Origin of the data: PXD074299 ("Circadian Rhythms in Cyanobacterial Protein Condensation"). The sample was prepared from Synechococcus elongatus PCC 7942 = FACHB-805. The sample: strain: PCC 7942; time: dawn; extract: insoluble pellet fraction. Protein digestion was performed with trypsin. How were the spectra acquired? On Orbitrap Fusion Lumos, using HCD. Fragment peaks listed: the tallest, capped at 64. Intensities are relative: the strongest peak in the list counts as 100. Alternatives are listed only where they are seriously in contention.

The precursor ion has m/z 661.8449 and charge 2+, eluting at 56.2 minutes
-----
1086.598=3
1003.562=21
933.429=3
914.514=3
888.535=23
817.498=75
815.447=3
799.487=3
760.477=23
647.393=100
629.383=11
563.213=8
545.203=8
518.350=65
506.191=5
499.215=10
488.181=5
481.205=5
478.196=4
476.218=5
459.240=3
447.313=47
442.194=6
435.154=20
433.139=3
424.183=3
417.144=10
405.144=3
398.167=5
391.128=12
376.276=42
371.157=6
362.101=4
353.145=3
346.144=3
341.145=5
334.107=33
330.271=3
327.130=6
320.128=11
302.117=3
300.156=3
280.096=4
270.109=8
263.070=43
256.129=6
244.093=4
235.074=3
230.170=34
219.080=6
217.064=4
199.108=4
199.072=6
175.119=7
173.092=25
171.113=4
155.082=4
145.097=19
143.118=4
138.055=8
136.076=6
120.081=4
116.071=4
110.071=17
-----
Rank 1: TAM[+15.9949]DAGIEAAK[+229.1629]
Confidence: secure
Mods: oxidation on M3 and a TMT 6/10/11-plex tag on K11 | Error: +0.1 ppm | Bond coverage: 9 of 10 | Protein: Carboxysome shell protein CcmK4 (ccmK4, Q31RK2) | Location: 56-66
Assignments: {"143.118": "internal GI-CO", "145.097": "a(2)", "155.082": "b(2)-H2O", "171.113": "internal GI", "173.092": "b(2)", "219.080": "internal AM[+15.9949]", "230.170": "tag ion", "235.074": "internal M[+15.9949]D-CO", "244.093": "internal DAG", "256.129": "b(3)-CH4SO", "263.070": "internal M[+15.9949]D", "300.156": "internal GIE", "302.117": "b(3)-H2O", "320.128": "b(3)", "334.107": "internal AM[+15.9949]D", "371.157": "b(4)-CH4SO", "376.276": "y(1)", "391.128": "internal M[+15.9949]DAG", "405.144": "internal AM[+15.9949]DA", "417.144": "b(4)-H2O", "435.154": "b(4)", "442.194": "b(5)-CH4SO", "447.313": "y(2)", "478.196": "a(5)", "488.181": "b(5)-H2O", "499.215": "b(6)-CH4SO", "506.191": "b(5)", "518.350": "y(3)", "545.203": "b(6)-H2O", "563.213": "b(6)", "629.383": "y(4)-H2O", "647.393": "y(4)", "760.477": "y(5)", "799.487": "y(6)-H2O", "817.498": "y(6)", "888.535": "y(7)", "1003.562": "y(8)", "1086.598": "y(9)-CH4SO"}